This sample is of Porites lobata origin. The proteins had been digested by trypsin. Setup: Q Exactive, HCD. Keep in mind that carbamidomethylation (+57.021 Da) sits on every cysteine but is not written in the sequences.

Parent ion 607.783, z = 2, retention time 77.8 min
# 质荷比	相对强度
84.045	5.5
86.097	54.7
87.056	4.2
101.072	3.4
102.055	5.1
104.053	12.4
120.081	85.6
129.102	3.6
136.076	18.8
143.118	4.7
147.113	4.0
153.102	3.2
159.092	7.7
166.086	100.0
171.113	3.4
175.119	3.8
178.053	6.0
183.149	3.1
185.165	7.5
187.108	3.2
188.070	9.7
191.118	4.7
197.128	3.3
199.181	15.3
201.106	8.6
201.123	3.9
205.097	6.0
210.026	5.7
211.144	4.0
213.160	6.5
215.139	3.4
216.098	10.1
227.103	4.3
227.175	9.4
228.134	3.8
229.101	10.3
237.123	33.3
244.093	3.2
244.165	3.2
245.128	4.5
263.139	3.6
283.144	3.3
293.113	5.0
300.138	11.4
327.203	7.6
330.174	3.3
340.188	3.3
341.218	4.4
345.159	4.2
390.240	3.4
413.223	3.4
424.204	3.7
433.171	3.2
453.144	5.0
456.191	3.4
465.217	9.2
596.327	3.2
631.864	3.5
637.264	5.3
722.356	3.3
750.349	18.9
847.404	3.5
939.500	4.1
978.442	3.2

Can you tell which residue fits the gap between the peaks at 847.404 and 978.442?
A gap of 131.038 fits methionine (M), residue mass 131.040.

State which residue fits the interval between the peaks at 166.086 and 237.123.
gap=71.037; residue=alanine (A); residue mass=71.037

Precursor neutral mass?
1213.551 Da, i.e. (m/z − 1.00728) × 2.

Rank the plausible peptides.
LLYECAPMAF
Confidence: confident

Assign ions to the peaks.
  166.086 y(1) +F
  237.123 y(2) +A
  465.217 y(4) +PM
  227.175 b(2) +LL
  390.240 b(3) +Y
  750.349 b(6) +ECA
  847.404 b(7) +P
  978.442 b(8) +M
  199.181 a(2)
  722.356 a(6)
  201.106 int PM-CO
  229.101 int PM
  293.113 int YE
  300.138 int APM
  453.144 int YEC
  84.045 imm(E-H2O)
  86.097 imm(L/I)
  102.055 imm(E)
  104.053 imm(M)
  120.081 imm(F)
  136.076 imm(Y)

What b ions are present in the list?
b2, b3, b6, b7 and b8.